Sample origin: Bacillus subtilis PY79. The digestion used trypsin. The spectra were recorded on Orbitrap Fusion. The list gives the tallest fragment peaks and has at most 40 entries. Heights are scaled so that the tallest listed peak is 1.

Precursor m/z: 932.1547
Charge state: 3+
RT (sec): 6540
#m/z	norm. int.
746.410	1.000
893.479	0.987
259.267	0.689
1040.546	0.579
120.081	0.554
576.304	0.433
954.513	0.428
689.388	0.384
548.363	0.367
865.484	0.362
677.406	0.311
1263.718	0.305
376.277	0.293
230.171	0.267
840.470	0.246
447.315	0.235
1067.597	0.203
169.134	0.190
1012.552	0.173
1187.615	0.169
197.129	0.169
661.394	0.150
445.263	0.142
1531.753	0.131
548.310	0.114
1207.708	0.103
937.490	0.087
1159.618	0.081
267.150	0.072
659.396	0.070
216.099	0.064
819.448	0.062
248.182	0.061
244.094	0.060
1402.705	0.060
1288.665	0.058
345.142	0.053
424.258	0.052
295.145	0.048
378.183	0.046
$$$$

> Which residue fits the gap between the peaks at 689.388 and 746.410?
The two peaks differ by 57.022; this matches glycine (G), residue mass 57.021.

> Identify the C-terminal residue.
It is lysine (K).

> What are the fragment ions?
[(120.081, "Imm-F"), (169.134, "int PV-CO"), (197.129, "int PV"), (216.099, "int TN"), (230.171, "tag ion"), (244.094, "int NE"), (267.150, "int FF-CO"), (295.145, "int FF"), (345.142, "int TNE"), (376.277, "y1"), (424.258, "int PVIN"), (445.263, "b3"), (447.315, "y2"), (548.310, "a4"), (548.363, "y3"), (576.304, "b4"), (659.396, "y4-H2O"), (661.394, "a5"), (677.406, "y4"), (689.388, "b5"), (746.410, "b6"), (840.470, "y5"), (865.484, "a7"), (893.479, "b7"), (937.490, "y6-NH3"), (954.513, "y6"), (1012.552, "a8"), (1040.546, "b8"), (1067.597, "y7"), (1159.618, "a9"), (1187.615, "b9"), (1263.718, "y9"), (1288.665, "b10"), (1402.705, "b11"), (1531.753, "b12")]

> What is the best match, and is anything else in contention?
[+229.1629]-AGSMIGFFFTNEPVINYETAK[+229.1629]
Match confidence: 99%

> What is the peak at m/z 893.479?
You are looking at b7 at m/z 893.479, which corresponds to the first 7 residues (AGSMIGF), charge 1+.

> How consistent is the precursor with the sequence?
A theoretical m/z of 932.1557 puts the error at -1.1 ppm.